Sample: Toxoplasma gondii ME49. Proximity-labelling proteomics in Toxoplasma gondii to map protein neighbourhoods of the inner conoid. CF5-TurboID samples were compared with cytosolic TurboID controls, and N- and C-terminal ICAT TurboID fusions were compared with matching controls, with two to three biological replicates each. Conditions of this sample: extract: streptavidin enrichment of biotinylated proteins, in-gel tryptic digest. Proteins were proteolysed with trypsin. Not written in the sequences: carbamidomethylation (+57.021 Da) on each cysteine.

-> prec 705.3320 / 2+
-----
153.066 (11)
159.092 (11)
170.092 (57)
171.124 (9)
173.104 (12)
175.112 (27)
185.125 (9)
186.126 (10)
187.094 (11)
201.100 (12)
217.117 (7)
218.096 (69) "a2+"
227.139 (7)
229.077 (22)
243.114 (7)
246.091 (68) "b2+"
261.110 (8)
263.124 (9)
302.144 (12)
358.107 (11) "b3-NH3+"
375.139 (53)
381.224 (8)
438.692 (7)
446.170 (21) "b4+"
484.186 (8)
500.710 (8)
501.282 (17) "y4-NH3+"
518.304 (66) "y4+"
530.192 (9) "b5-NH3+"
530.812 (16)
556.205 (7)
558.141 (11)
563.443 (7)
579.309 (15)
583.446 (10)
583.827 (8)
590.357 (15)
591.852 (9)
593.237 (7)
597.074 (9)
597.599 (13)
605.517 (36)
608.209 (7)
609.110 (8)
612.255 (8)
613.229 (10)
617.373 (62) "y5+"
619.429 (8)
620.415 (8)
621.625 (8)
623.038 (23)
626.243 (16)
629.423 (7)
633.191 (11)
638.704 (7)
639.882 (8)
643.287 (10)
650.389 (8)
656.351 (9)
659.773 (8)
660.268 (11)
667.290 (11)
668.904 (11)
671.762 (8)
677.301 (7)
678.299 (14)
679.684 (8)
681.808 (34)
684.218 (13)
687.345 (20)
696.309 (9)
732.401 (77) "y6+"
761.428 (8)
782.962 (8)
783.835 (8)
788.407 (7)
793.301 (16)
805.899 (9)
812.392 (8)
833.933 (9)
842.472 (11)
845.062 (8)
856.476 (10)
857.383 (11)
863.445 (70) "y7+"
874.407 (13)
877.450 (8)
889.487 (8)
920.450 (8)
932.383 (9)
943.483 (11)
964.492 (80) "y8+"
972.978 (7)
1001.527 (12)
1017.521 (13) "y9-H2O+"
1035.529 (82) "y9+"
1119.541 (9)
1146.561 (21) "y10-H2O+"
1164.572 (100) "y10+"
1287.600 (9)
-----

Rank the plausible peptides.
NMEATMDVPVFR (0.99)

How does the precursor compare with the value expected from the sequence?
Against the calculated m/z of 705.3312, the error is +1.1 ppm.

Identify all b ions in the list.
b2 and b4.

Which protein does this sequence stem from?
Dihydrolipoamide acetyltransferase component of pyruvate dehydrogenase complex (PDHE2, S8GMY7), residues 693 to 704.

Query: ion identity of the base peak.
The signal at m/z 1164.572 corresponds to y10+, namely the last 10 residues (EATMDVPVFR), charge 1+.